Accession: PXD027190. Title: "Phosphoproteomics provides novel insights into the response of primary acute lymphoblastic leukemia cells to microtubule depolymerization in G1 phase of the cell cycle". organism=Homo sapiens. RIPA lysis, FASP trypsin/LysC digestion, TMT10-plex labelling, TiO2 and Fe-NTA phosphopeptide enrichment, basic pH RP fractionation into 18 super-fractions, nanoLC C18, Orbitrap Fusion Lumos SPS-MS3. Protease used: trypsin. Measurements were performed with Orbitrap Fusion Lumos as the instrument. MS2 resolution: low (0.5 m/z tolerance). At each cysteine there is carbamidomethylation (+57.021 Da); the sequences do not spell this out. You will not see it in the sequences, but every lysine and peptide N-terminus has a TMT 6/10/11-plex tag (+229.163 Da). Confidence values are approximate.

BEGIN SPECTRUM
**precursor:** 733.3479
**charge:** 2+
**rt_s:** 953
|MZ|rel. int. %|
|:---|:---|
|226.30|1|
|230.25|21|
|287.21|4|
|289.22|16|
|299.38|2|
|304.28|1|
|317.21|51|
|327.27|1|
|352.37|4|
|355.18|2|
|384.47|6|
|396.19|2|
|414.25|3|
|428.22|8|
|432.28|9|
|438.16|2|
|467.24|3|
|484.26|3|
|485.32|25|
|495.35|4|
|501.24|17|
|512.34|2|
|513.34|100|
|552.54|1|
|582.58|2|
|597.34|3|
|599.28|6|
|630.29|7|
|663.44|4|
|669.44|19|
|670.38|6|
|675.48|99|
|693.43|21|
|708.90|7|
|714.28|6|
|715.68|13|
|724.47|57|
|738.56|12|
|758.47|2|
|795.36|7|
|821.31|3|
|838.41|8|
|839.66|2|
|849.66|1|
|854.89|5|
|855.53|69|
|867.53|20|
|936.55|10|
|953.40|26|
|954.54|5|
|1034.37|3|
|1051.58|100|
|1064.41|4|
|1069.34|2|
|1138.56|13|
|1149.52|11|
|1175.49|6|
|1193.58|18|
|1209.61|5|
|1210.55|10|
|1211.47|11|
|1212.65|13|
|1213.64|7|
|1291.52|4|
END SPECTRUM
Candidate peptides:
1. SPVPQES(ph)QER	99%
Elemental formula: C55[13C]4H98N16[15N]O24P
Matched intensity: 64%
Cleavages seen: 7 of 9
Source protein: Zinc finger protein with KRAB and SCAN domains 8 (ZKSCAN8, Q15776)
Position in protein: 177-186
Species: Homo sapiens
Stretches of unproven order: P2-V3, P4-Q5
Peak annotations: y9-H3PO4 1051.58; b3 513.34; y7-H3PO4 855.53; precursor-H2O 2+ 724.47; b1 317.21; y7 953.40; a3 485.32; b6 867.53; b9-H3PO4 1193.58; y4-H3PO4 501.24; a1 289.22; b5 738.56; y9 1149.52; b7-H3PO4 936.55; y3 432.28; y6-H2O 838.41; y7-H3PO4 2+ 428.22; y5-H3PO4 630.29; y4 599.28; y2-NH3 287.21; b3-H2O 495.35; b9 1291.52; y6-H3PO4 758.47; y2 304.28